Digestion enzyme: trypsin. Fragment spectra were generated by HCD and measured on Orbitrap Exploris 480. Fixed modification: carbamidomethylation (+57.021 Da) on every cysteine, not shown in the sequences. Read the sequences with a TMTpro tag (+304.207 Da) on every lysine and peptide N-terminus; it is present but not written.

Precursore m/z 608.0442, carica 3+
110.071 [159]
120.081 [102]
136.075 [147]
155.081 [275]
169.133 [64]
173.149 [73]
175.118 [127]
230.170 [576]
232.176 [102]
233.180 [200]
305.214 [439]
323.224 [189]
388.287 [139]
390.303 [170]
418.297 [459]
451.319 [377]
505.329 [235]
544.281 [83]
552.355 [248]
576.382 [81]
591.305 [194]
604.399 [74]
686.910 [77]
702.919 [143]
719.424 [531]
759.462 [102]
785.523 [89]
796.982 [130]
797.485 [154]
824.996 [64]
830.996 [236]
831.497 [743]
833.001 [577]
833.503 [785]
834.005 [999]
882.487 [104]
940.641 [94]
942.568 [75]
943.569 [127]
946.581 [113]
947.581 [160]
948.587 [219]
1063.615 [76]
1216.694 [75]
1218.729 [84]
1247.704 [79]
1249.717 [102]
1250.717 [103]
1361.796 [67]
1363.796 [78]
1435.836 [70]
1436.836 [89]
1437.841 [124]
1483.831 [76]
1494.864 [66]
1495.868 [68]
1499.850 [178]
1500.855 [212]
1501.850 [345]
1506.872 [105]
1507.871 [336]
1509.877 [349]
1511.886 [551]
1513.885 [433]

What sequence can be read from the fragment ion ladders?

The precursor's neutral mass is 1821.111 Da, given m/z 608.0442 and charge 3+.

y series, C-terminal residue first, counted from water plus a proton (19.018):
y1 451.319: +432.301 = K(+304.21)
y3 940.641: +489.322 = a gap that could be G + K(+304.21)
y5 1218.729: +278.088 = a gap that could be D + Y, or M + M(+15.99)
From the final y ion to the full peptide (MH+): 603.39 = a gap that could be L/I + W, after taking off the terminal +304.21

The b series goes from the N-terminus, and its starting value is a proton (1.007):
b1 418.297: +417.290 = L/I with the terminal +304.21
b2 505.329: +87.032 = S
b3 604.399: +99.070 = V
b4 719.424: +115.025 = D
b5 882.487: +163.063 = Y
End of the b ladder to MH+ - H2O: 921.62 = an unresolved gap

Result: LSVDY[489.322]K, incomplete where a mass is shown. Leu and Ile weigh the same, so both are written L.

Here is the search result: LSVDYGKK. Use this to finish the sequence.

GK(+304.21) weighs 489.324, for the gap of 489.322.
Peptide mass: 1821.118 Da (calculated).

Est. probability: 99%
Annotation: Imm-Y = 136.075, whole tag = 305.214, a1 = 390.303, b1 = 418.297, y1 = 451.319, b2 = 505.329, y4++ = 552.355, b3 = 604.399, y7++ = 702.919, b4 = 719.424, b5 = 882.487, y3 = 940.641, y5 = 1218.729